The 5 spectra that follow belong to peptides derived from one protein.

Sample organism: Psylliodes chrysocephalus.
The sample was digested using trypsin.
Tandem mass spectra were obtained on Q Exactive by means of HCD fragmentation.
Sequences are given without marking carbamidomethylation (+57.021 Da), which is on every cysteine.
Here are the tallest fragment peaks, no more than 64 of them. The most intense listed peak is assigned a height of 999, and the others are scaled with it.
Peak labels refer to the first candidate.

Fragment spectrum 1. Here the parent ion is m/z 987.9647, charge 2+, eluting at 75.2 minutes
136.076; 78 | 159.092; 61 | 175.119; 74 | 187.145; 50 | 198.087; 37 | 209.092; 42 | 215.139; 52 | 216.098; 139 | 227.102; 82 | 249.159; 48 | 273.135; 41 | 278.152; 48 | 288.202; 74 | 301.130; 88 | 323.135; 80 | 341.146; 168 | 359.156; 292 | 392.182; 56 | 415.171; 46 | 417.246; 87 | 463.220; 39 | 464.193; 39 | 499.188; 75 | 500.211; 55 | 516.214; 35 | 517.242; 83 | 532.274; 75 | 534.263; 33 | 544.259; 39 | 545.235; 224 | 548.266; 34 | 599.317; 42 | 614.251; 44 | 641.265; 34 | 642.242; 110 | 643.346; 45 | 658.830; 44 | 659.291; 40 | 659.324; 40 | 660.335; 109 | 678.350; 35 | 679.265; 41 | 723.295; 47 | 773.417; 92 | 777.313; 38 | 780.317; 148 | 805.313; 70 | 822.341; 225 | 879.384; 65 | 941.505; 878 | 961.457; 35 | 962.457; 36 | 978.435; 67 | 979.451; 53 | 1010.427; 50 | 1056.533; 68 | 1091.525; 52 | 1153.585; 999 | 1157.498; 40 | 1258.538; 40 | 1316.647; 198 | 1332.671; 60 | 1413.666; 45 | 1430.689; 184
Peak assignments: 136.076 = Imm-Y | 159.092 = Imm-W | 175.119 = y1 | 198.087 = int(TN-H2O) | 216.098 = int(TN) | 227.102 = b2-H2O | 273.135 = int(NW-CO) | 288.202 = y2 | 301.130 = int(NW) | 341.146 = b3-H2O | 359.156 = b3 | 415.171 = int(NWN) | 417.246 = y3 | 464.193 = int(WNY) | 517.242 = a4 | 532.274 = y4 | 545.235 = b4 | 641.265 = b5-H2O | 658.830 = y11++ | 660.335 = y5 | 773.417 = y6 | 805.313 = b6-NH3 | 822.341 = b6 | 941.505 = y8 | 979.451 = p-NH3++ | 1056.533 = y9 | 1153.585 = y10 | 1316.647 = y11 | 1413.666 = y12-NH3 | 1430.689 = y12
Proposed peptide: (ac)-TTNWNYPDPALQDELR [99%]
Probably co-isolated: TLEAEVLQLTDDVANSEK [z=2] - 215.139 = b2 | 544.259 = b5 | 548.266 = y5 | 978.435 = y9 | 1091.525 = y10 | 1332.671 = y12

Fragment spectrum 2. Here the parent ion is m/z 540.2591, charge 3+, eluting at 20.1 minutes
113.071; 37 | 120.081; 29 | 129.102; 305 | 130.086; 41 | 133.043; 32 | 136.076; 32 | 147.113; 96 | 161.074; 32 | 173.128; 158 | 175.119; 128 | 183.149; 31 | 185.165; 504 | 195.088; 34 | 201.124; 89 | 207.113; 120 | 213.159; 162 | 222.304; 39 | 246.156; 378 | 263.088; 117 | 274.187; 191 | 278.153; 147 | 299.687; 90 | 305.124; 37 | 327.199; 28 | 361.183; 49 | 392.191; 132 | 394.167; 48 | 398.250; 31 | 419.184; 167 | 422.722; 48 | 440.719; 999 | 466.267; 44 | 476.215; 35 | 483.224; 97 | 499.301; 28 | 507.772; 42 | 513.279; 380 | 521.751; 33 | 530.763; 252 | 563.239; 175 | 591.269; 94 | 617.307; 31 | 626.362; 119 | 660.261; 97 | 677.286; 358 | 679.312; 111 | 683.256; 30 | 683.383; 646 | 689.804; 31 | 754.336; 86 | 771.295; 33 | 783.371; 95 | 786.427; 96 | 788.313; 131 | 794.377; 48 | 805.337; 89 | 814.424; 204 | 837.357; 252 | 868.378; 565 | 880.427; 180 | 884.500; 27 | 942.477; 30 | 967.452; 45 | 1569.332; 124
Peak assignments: 175.119 = y1 | 246.156 = y2 | 361.183 = y3 | 394.167 = y7-H2O++ | 398.250 = b3 | 476.215 = y4 | 513.279 = b4 | 563.239 = y5 | 626.362 = b5 | 660.261 = y6-NH3 | 677.286 = y6 | 683.383 = b6 | 786.427 = a7 | 788.313 = y7-NH3 | 805.337 = y7 | 814.424 = b7 | 942.477 = b8
Proposed peptide: RLQDIGMQNSDDAR [99%]
Probably co-isolated: IVNYDSDVR [z=2] - 213.159 = b2 | 274.187 = y2 | 591.269 = y5 | 754.336 = y6 | 868.378 = y7 | 967.452 = y8

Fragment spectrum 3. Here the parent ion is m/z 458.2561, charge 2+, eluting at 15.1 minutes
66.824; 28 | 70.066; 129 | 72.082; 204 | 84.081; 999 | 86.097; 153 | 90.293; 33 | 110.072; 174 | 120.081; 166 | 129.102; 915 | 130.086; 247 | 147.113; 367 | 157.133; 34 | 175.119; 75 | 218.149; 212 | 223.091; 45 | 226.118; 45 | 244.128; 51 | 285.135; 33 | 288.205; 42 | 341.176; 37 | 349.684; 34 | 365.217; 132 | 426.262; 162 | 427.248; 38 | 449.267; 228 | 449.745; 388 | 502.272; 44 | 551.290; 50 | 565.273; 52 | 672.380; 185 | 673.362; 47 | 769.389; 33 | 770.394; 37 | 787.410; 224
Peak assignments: 84.081 = Imm-K-NH3 | 86.097 = Imm-L/I | 110.072 = Imm-H | 120.081 = Imm-F | 129.102 = y1-H2O | 130.086 = y1-NH3 | 147.113 = y1 | 218.149 = y2 | 226.118 = b2-H2O | 244.128 = b2 | 285.135 = int(HF) | 341.176 = b6-NH3++ | 349.684 = b6++ | 365.217 = y3 | 449.745 = p-NH3++ | 502.272 = y4 | 551.290 = b5 | 672.380 = y6 | 769.389 = b7 | 787.410 = y7
Proposed peptide: KDGIHFAK [99%]

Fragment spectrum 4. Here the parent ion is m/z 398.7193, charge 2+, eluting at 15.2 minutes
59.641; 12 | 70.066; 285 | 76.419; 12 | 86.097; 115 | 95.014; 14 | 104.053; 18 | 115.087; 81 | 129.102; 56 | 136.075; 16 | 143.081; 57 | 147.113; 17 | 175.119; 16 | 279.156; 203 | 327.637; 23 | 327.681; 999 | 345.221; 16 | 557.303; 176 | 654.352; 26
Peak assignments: 70.066 = Imm-P | 115.087 = a2 | 143.081 = b2 | 175.119 = y1 | 279.156 = y5++ | 327.681 = y6++ | 345.221 = y3 | 557.303 = y5 | 654.352 = y6
Proposed peptide: AAPPDVAR [95%]

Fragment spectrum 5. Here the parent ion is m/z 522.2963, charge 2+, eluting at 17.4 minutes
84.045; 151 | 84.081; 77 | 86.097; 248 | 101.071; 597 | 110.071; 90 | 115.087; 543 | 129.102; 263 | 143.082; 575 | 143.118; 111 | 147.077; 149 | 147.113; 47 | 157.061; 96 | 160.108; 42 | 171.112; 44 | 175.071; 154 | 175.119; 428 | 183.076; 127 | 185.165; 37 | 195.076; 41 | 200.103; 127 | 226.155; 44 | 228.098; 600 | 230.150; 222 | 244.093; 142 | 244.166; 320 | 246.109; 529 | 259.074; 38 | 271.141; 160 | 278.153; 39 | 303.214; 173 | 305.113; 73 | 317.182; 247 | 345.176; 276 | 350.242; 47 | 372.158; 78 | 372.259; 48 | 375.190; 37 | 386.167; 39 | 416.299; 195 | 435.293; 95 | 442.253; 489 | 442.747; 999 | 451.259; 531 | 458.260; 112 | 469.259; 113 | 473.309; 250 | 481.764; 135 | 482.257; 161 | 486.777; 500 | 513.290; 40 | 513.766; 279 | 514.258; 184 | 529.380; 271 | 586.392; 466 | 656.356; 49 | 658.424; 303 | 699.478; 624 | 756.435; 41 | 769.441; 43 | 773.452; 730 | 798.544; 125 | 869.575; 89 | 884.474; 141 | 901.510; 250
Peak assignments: 84.045 = Imm-E-H2O | 84.081 = Imm-K-NH3 | 86.097 = Imm-L/I | 101.071 = Imm-Q | 115.087 = a2 | 143.082 = b2 | 175.119 = y1 | 200.103 = int(AQ) | 244.093 = int(QD) | 271.141 = b3 | 303.214 = y2 | 386.167 = b4 | 416.299 = y3 | 442.253 = y7-H2O++ | 442.747 = y7-NH3++ | 451.259 = y7++ | 486.777 = y8++ | 513.290 = p-H2O++ | 529.380 = y4 | 658.424 = y5 | 773.452 = y6 | 901.510 = y7
Proposed peptide: AAQDELLKR [99%]
Probably co-isolated: SSAVLITKPK [z=2] - 147.113 = y1 | 175.071 = b2 | 244.166 = y2 | 246.109 = b3 | 345.176 = b4 | 372.259 = y3 | 458.260 = b5 | 473.309 = y4 | 586.392 = y5 | 699.478 = y6 | 798.544 = y7

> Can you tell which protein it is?
Fructose-bisphosphate aldolase (PSYICH_LOCUS3347, A0A9P0G9X2).

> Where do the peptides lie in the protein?
TTNWNYPDPALQDELR (2-17), RLQDIGMQNSDDAR (43-56), KDGIHFAK (140-147), AAPPDVAR (244-251), AAQDELLKR (323-331).

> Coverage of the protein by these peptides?
Coverage: 55 of 364 residues, 15%.